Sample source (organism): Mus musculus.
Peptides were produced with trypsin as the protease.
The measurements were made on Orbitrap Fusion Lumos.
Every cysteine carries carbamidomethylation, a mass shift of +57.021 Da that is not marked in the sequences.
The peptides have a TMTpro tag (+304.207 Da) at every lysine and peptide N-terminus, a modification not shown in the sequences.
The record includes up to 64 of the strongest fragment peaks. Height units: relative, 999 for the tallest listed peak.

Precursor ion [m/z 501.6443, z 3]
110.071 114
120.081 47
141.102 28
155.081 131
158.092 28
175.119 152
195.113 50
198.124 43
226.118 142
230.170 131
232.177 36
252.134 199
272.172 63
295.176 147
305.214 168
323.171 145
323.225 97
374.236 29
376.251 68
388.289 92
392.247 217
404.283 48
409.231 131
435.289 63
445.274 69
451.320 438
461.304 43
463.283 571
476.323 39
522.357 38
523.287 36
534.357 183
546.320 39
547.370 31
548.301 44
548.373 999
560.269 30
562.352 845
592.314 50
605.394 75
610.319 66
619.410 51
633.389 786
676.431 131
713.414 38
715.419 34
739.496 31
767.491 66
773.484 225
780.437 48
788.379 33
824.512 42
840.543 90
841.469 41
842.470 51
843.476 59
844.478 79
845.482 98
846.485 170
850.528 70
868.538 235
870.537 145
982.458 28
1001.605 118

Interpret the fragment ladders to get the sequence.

The precursor is at m/z 501.6443, its charge is 3+, and its neutral mass is 1501.911 Da.

The y ions, taken from the C-terminus, build up from water plus a proton (19.018):
y1 451.320: +432.302 = K(+304.21)
y2 548.373: +97.053 = P
y3 619.410: +71.037 = A
y4 676.431: +57.021 = G
y5 773.484: +97.053 = P
y6 870.537: +97.053 = P
From the final y ion to the full peptide (MH+): 632.38 = an unresolved gap

b ions, from the N-terminus, starting at a proton (1.007):
b1 392.247: +391.240 = S with the terminal +304.21
b2 463.283: +71.036 = A
b3 562.352: +99.069 = V
b4 633.389: +71.037 = A

The peptide SAVAPPGAPK is the match, with a theoretical mass of 1501.911 Da.

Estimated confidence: 0.99
Annotated peaks: internal PG (155.08), internal PP (195.11), internal PGA (226.12), internal PPG (252.13), tag ion (305.21), internal APPG (323.17), b1+ (392.25), a2+ (435.29), b2-H2O+ (445.27), y1+ (451.32), b2+ (463.28), a3+ (534.36), y2+ (548.37), b3+ (562.35), a4+ (605.39), y3+ (619.41), b4+ (633.39), y4+ (676.43), y5+ (773.48), y6+ (870.54)